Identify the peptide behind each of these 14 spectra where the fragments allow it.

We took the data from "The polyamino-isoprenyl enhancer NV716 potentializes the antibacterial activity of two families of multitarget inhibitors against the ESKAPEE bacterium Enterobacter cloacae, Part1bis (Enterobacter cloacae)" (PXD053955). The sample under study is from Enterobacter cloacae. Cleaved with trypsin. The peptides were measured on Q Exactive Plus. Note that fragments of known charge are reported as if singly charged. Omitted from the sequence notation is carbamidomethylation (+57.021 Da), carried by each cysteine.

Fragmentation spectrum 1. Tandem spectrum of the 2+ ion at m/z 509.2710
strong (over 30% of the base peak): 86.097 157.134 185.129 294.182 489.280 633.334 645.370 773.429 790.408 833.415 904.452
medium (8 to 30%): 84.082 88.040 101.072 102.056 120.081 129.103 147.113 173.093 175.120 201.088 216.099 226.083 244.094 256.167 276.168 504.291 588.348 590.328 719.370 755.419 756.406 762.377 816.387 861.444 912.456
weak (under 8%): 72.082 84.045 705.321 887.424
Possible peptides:
  IAAEEGK(carb)TR [90%]
Precursor mass error: +2.3 ppm
Explained intensity: 54%
Backbone bonds with an ion: 7 of 8
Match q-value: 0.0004
Matched peaks: {"84.05": "immonium E-H2O", "86.10": "immonium L/I", "102.06": "immonium E", "157.13": "a2", "173.09": "int AE-CO", "175.12": "y1", "185.13": "b2", "201.09": "int AE", "256.17": "b3", "276.17": "y2", "504.29": "y4", "633.33": "y5", "762.38": "y6", "816.39": "y7-NH3", "833.42": "y7", "887.42": "y8-NH3", "904.45": "y8"}

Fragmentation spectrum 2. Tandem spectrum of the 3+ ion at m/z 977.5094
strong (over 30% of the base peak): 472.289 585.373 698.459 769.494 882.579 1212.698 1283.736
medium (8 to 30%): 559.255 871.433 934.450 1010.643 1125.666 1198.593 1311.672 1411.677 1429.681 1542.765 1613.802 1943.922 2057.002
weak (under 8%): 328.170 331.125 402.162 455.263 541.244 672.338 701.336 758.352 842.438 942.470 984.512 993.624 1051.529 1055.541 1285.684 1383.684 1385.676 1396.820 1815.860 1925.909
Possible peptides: unassigned

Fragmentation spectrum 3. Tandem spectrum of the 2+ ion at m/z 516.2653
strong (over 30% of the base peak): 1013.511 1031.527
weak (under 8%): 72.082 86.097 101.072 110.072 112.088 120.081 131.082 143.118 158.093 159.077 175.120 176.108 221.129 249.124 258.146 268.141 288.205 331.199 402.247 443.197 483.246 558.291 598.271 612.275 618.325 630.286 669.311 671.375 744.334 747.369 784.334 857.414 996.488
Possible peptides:
  QRETN(deam)NLR [99%]
Precursor mass error: +0.5 ppm
Explained intensity: 61%
Backbone bonds with an ion: 5 of 7
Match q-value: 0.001
Matched peaks: {"86.10": "immonium L/I", "101.07": "a1", "112.09": "immonium R-NH3", "158.09": "y1-NH3", "175.12": "y1", "268.14": "b2-NH3", "288.21": "y2", "402.25": "y3", "612.28": "b5-H2O", "618.33": "y5", "630.29": "b5", "744.33": "b6", "747.37": "y6", "857.41": "b7", "1031.53": "parent"}

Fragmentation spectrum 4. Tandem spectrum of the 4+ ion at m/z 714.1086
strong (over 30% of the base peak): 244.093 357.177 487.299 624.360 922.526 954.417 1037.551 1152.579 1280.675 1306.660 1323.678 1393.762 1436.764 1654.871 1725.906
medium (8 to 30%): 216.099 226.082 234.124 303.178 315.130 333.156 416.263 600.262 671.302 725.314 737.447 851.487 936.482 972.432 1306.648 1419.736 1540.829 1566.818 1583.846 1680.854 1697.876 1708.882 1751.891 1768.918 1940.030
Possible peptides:
  NELNEAAETLANFLK(carb)DDANIHAIQR [90%]
Precursor mass error: -0.0 ppm
Explained intensity: 73%
Backbone bonds with an ion: 19 of 24
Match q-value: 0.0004
Matched peaks: {"216.10": "a2", "226.08": "b2-H2O", "244.09": "b2", "303.18": "y2", "315.13": "int NEA", "333.16": "int ANF", "357.18": "b3", "416.26": "y3", "487.30": "y4", "600.26": "b5", "624.36": "y5", "671.30": "b6", "725.31": "b7-NH3", "737.45": "y6", "851.49": "y7", "922.53": "y8", "954.42": "b9-H2O", "972.43": "b9", "1037.55": "y9", "1152.58": "y10", "1306.65": "y11-NH3", "1323.68": "y11", "1419.74": "y12-NH3", "1436.76": "y12", "1566.82": "y13-NH3", "1583.85": "y13", "1680.85": "y14-NH3", "1697.88": "y14", "1751.89": "y15-NH3", "1768.92": "y15"}

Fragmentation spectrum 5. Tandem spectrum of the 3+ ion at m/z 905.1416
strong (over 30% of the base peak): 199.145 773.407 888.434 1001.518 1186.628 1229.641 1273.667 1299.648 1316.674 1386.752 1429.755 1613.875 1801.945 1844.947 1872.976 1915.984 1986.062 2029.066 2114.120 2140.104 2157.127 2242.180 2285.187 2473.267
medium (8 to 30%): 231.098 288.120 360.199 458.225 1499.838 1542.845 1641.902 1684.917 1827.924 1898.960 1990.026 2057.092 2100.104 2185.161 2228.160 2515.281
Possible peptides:
  VVTEGAGALACAALLSGK(carb)LDHYIQGR [90%]
Precursor mass error: +0.5 ppm
Explained intensity: 59%
Backbone bonds with an ion: 18 of 25
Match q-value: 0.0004
Matched peaks: {"199.15": "b2", "231.10": "int TE", "288.12": "int TEG", "360.20": "y3", "773.41": "y6", "888.43": "y7", "1001.52": "y8", "1229.64": "y10", "1299.65": "y11-NH3", "1316.67": "y11", "1429.76": "y12", "1542.85": "y13", "1613.88": "y14", "1684.92": "y15", "1827.92": "y16-NH3", "1844.95": "y16", "1898.96": "y17-NH3", "1915.98": "y17", "2029.07": "y18", "2100.10": "y19", "2140.10": "y20-NH3", "2157.13": "y20", "2228.16": "y21", "2285.19": "y22", "2515.28": "y24"}

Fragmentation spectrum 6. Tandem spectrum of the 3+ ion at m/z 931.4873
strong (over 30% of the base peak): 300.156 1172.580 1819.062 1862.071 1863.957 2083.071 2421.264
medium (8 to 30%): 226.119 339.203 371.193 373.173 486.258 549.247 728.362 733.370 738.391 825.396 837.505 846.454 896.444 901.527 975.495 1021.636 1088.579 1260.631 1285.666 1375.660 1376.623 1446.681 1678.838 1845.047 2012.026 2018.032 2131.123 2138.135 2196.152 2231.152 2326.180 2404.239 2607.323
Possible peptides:
  LADAPQLAFSEIRPVGPDVCLHLTTA isolated at M+1 [60%]
Matched peaks: {"300.16": "b3", "339.20": "int PQL", "371.19": "b4", "2012.03": "y18", "2083.07": "y19", "2196.15": "y20", "2404.24": "y22-NH3", "2421.26": "y22", "2607.32": "y24"}

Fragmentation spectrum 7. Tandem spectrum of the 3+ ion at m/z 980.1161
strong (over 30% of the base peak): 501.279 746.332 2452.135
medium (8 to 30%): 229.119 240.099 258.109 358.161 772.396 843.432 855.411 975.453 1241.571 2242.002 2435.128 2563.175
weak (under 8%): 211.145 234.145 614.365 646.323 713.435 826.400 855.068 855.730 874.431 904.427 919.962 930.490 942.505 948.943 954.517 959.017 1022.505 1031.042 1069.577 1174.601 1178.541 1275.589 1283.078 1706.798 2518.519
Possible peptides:
  DIEQPLYEHWEQQGYFKPNGDESK isolated at M+1 [90%]
Explained intensity: 59%
Backbone bonds with an ion: 9 of 23
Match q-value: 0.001
Source protein: Valine--tRNA ligase (valS, A0AA42UA82)
Protein positions: 9-32
Matched peaks: {"211.15": "int PL", "229.12": "b2", "234.15": "y2", "240.10": "int EQ-H2O", "258.11": "int EQ", "358.16": "b3", "746.33": "y7", "874.43": "y8", "975.45": "y16^2", "1241.57": "y11", "2242.00": "y18", "2435.13": "y20-NH3", "2452.14": "y20", "2563.18": "y21-NH3"}

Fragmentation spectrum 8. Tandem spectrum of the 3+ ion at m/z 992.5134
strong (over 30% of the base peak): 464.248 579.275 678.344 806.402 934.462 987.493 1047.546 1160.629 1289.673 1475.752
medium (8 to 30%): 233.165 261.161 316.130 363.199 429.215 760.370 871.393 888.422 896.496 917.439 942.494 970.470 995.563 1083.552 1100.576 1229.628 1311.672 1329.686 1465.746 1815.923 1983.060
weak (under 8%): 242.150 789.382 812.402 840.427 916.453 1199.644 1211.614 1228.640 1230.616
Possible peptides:
  FLEQQNQVLQTK(carb)WELLQQVDTSTR [90%]
Precursor mass error: +1.2 ppm
Explained intensity: 90%
Backbone bonds with an ion: 17 of 23
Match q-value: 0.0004
Source protein: Keratin, type II cytoskeletal 1 (KRT1, P04264)
Protein positions: 200-223
Matched peaks: {"233.17": "a2", "242.15": "int LQ", "261.16": "b2", "316.13": "int WE", "363.20": "y3", "429.22": "int WEL", "464.25": "y4", "579.28": "y5", "678.34": "y6", "760.37": "b6", "789.38": "y7-NH3", "806.40": "y7", "871.39": "b7-NH3", "888.42": "b7", "916.45": "y8-H2O", "917.44": "y8-NH3", "934.46": "y8", "970.47": "b8-NH3", "987.49": "b8", "1047.55": "y9", "1083.55": "b9-NH3", "1100.58": "b9", "1160.63": "y10", "1211.61": "b10-NH3", "1228.64": "b10", "1289.67": "y11", "1311.67": "b11-H2O", "1329.69": "b11", "1475.75": "y12", "1815.92": "b14"}

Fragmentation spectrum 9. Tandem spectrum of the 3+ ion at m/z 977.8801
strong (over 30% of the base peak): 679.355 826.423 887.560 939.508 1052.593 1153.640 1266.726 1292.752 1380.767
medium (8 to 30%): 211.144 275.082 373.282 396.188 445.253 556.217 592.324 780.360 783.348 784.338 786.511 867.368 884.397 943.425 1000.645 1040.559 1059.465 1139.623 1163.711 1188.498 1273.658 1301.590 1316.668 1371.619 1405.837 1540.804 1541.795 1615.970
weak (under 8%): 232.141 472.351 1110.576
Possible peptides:
  SAAGCTIK(carb)LNKEPIIEYLTSNIVLLK [20%]
  SAAGCTIKLNK(carb)EPIIEYLTSNIVLLK [15%]
Positional isomers that this scan does not fully resolve.
Matched peaks (first sequence): {"373.28": "y3", "472.35": "y4", "786.51": "y7", "887.56": "y8", "1000.65": "y9", "1163.71": "y10", "1292.75": "y11", "1316.67": "b12", "1405.84": "y12", "1615.97": "y14"}

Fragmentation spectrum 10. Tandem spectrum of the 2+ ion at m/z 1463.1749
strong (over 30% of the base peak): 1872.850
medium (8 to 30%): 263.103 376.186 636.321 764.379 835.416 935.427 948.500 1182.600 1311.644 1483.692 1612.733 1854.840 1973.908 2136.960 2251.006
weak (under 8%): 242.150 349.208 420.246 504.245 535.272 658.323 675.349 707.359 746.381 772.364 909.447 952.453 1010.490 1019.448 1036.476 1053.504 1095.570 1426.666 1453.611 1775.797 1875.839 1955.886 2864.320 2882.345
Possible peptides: unassigned

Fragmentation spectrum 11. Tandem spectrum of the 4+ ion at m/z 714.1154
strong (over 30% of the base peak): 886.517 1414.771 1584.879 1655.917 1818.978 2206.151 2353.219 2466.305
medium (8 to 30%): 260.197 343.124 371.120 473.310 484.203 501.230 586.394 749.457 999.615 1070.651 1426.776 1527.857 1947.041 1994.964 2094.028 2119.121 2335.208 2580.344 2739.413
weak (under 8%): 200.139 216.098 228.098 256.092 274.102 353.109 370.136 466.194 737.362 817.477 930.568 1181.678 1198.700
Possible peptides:
  N(deam)GTNLFSGDKYAGLSEQALHYIGGVIK [80%]
  NGTN(deam)LFSGDKYAGLSEQALHYIGGVIK [10%]
Positional isomers that this scan does not fully resolve.
Matched peaks (first sequence): {"216.10": "int TN", "256.09": "b3-H2O", "260.20": "y2", "274.10": "b3", "370.14": "b4-H2O", "371.12": "b4-NH3", "473.31": "y5", "484.20": "b5-NH3", "501.23": "b5", "586.39": "y6", "749.46": "y7", "886.52": "y8", "1181.68": "y11-NH3", "1198.70": "y11", "1414.77": "y13", "1527.86": "y14", "1584.88": "y15", "1655.92": "y16", "1818.98": "y17", "2119.12": "y20", "2206.15": "y21", "2335.21": "y22-H2O", "2353.22": "y22", "2466.31": "y23", "2580.34": "y24"}

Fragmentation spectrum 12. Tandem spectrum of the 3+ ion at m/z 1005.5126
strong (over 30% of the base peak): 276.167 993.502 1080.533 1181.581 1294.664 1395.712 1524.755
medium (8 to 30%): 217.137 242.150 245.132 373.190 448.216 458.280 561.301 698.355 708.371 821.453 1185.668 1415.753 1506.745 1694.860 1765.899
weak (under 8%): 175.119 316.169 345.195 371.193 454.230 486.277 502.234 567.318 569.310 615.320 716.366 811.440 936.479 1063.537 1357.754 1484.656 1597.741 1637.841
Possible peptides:
  GGGRPDMAQAGGTDAAALPAALASVESWVSAK isolated at M+2 [60%]
  PFVQGLSECAEIGQAMAKAAVNPASGVRR [5%]
Different peptides fit this precursor.
Matched peaks (first sequence): {"1063.54": "y10", "1415.75": "y14", "1484.66": "b17", "1506.75": "parent^2", "1597.74": "b18"}

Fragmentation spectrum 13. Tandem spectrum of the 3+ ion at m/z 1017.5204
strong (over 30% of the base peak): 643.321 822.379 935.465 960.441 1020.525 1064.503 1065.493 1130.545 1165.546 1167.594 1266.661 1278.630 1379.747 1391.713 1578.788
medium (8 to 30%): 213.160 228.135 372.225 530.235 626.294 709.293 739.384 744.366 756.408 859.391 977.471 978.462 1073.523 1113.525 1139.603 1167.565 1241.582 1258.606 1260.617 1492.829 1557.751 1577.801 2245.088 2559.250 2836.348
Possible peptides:
  VALQQTHNQFVLIADLQGLTDNGSNPQK isolated at M+1 [90%]
Explained intensity: 40%
Backbone bonds with an ion: 12 of 27
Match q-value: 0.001
Matched peaks: {"372.23": "y3", "744.37": "y7", "859.39": "y8", "960.44": "y9", "1020.53": "b9", "1073.52": "y10", "1113.53": "y11-NH3", "1130.55": "y11", "1139.60": "a10", "1167.59": "b10", "1241.58": "y12-NH3", "1258.61": "y12", "1266.66": "b11", "1379.75": "b12", "1492.83": "b13", "1557.75": "y15"}

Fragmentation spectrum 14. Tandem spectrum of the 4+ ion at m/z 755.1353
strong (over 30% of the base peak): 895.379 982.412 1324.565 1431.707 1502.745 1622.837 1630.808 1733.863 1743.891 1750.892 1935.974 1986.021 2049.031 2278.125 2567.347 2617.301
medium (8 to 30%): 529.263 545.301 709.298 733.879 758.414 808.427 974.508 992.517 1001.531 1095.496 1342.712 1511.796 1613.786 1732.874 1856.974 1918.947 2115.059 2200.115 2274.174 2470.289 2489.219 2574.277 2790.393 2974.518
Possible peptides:
  LAAQQGK(carb)YEEIIQAHDGHNLNVQLER [40%]
Matched peaks: {"545.30": "y4", "758.41": "y6", "1431.71": "y12", "1502.75": "y13", "1613.79": "y14-NH3", "1630.81": "y14", "1743.89": "y15", "1856.97": "y16", "1986.02": "y17", "2115.06": "y18", "2278.13": "y19", "2489.22": "y21-NH3"}